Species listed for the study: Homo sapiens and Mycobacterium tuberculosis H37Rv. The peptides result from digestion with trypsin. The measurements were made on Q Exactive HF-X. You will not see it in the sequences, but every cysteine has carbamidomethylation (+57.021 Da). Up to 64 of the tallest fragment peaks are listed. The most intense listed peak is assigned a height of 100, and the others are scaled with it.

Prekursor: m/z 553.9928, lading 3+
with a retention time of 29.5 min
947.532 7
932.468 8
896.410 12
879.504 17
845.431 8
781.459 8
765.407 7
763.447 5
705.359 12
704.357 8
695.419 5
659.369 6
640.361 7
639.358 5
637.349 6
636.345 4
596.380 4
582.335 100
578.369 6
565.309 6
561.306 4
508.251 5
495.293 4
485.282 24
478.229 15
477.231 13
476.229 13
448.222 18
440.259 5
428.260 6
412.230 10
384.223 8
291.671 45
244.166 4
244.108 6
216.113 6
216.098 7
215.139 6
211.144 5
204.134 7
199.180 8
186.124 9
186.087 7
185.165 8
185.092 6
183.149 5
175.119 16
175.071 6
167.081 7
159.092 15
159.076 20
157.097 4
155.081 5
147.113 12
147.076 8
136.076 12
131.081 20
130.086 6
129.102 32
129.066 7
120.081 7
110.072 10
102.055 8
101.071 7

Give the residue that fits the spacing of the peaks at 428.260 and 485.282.
Here the gap is 57.022, a match for glycine (G) with its residue mass of 57.021.

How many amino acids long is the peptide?
17 residues.

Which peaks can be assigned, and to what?
175.12: y1, 428.26: y4, 485.28: y5, 582.34: y6, 291.67: y6^2, 695.42: y7, 879.50: y9, 440.26: y9^2, 186.12: b2, 384.22: b4, 596.38: b6, 781.46: b8, 565.31: y6-17, 578.37: b6-18, 763.45: b8-18, 947.53: b10-18, 495.29: internal PIVGQ, 101.07: Q immonium

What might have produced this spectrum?
1) GKTPIVGQPSIPGGPVR (confidence 0.99)

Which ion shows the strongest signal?
Ion: y6. m/z: 582.335. Corresponds to the last 6 residues (PGGPVR), charge 1+.